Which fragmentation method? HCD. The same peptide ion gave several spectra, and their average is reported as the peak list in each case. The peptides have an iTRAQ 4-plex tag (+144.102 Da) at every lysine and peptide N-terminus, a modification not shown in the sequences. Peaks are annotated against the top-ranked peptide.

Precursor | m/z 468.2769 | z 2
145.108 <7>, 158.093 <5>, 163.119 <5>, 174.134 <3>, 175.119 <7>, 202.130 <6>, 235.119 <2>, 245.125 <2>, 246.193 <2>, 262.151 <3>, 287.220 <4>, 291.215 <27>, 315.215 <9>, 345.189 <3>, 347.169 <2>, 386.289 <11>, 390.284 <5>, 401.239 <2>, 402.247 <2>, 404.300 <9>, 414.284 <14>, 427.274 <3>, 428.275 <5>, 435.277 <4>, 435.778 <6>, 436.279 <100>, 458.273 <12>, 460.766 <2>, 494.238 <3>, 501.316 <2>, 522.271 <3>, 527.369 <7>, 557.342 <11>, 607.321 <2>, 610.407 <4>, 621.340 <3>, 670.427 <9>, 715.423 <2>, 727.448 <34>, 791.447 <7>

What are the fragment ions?
145.11 = cleaved tag | 158.09 = y1-NH3 | 174.13 = a1 | 175.12 = y1 | 202.13 = b1 | 245.13 = y2-NH3 | 262.15 = y2 | 287.22 = a2 | 315.22 = b2 | 345.19 = y3-CH4SO | 386.29 = a3 | 414.28 = b3 | 436.28 = p-CH4SO++ | 458.27 = y4-CH4SO | 522.27 = y4 | 527.37 = b4 | 557.34 = y5-CH4SO | 610.41 = b5-CH4SO | 621.34 = y5 | 670.43 = y6-CH4SO

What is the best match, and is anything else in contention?
GLVLM[+15.9949]SR
Confidence: firm, 99%

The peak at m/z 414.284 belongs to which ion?
The identity of the m/z 414.284 peak is b3: the first 3 residues (GLV), charge 1+.

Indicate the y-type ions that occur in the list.
y1, y2, y4 and y5.